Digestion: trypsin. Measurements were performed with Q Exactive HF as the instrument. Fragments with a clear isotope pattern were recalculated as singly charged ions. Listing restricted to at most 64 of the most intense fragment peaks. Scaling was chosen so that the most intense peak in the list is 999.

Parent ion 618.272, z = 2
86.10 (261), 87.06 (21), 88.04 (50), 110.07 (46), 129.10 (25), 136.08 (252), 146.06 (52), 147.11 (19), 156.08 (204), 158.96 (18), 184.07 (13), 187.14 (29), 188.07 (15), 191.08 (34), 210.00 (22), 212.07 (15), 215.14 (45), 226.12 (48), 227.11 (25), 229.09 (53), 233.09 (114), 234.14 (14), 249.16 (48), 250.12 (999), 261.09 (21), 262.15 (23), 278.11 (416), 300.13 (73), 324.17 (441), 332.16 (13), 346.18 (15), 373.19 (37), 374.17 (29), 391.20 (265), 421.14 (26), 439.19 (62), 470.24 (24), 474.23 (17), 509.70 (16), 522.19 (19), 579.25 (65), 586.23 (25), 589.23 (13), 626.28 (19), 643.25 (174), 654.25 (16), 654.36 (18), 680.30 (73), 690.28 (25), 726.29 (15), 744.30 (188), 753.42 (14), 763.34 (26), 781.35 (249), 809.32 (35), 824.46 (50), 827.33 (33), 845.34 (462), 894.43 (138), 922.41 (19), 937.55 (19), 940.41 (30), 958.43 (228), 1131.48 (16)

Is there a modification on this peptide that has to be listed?
Yep: oxidation on M7.

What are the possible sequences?
1) NYITTGM(+15.99)DPAH	secure, 99%

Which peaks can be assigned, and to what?
imm L/I 86.10; a1 87.06; imm D 88.04; imm H 110.07; imm Y 136.08; y1 156.08; int. IT-28 187.14; int. IT 215.14; y2 227.11; a2 250.12; b2-17 261.09; b2 278.11; y3 324.17; b3-18 373.19; b3-17 374.17; b3 391.20; int. TGM(+15.99)D 421.14; y4 439.19; b4-18 474.23; y6-64 579.25; y5 586.23; y6 643.25; y7-64 680.30; y7-18 726.29; y7 744.30; y8-64 781.35; y8-18 827.33; y8 845.34; y9-64 894.43; y9-18 940.41; y9 958.43

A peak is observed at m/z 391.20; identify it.
The ion at m/z 391.20 is b3, corresponding to the first 3 residues (NYI), charge 1+.

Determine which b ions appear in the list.
b2 and b3.

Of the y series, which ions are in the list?
y1, y2, y3, y4, y5, y6, y7, y8 and y9.

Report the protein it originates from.
YNCE-like beta-propeller domain-containing protein (NCAV_0415, A0A2K5APS5), residues 397 to 407.